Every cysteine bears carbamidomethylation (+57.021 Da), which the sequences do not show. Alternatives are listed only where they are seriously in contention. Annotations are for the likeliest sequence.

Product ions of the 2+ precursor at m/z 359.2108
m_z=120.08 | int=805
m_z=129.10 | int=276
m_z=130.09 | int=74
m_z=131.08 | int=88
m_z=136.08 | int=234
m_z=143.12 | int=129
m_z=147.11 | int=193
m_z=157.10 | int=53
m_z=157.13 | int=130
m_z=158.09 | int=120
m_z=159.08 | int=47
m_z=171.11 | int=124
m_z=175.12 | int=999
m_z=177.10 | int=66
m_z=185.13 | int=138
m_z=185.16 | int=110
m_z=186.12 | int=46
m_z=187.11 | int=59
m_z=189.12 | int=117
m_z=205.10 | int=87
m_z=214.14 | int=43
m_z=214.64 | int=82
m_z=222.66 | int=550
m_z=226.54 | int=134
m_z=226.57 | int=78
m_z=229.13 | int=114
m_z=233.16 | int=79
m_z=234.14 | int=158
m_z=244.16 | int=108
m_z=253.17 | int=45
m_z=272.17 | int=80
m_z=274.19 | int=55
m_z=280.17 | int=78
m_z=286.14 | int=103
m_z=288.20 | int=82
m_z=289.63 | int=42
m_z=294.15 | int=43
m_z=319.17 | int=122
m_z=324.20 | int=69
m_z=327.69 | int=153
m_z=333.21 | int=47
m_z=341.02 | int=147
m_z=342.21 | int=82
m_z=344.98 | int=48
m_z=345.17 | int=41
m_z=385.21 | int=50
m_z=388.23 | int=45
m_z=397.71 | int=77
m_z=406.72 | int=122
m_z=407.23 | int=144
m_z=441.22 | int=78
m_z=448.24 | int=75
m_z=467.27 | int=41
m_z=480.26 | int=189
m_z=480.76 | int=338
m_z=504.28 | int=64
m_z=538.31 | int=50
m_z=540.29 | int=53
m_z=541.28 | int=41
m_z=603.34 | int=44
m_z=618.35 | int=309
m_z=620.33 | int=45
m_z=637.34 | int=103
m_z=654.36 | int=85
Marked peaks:
y1 +K: 147.11
y2 +S: 234.14
y3 +V: 333.21
y4 +D: 448.24
y6 +GI: 618.35
b2 +VG: 157.10
b4 +ID: 385.21
y1-NH3: 130.09
a2: 129.10
Assignment: VGIDVSK - 90%
Mods: none
Monoisotopic mass: 716.4069 Da
Precursor error: +0.3 ppm
Matched intensity: 15%
Cleavages seen: 6 of 6
Taxon: Fervidobacterium changbaicum
Residues whose order the peaks leave open: none

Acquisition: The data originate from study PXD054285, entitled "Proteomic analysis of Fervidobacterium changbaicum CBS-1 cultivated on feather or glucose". The sample is from Fervidobacterium changbaicum. Proteins were subjected to digestion with trypsin. MS/MS acquired on Orbitrap Exploris 480.